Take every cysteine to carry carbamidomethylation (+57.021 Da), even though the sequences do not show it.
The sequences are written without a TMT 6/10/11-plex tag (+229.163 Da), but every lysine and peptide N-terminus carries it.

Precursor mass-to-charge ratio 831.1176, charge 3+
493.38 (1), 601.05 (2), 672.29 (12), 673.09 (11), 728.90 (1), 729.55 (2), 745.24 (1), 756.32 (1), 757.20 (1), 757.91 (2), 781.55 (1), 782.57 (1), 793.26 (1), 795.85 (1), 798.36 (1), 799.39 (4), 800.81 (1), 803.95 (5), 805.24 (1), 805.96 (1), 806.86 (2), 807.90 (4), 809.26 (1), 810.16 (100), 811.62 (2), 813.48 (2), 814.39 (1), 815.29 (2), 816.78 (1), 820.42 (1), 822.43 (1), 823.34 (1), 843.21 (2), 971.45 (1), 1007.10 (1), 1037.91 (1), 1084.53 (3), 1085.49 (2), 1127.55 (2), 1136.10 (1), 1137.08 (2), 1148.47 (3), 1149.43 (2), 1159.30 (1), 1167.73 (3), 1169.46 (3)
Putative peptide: no reliable match

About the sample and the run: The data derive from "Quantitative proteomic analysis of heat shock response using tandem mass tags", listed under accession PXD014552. The sample under study is from Saccharomyces cerevisiae. Fragment masses are of low resolution, good to about 0.5 m/z.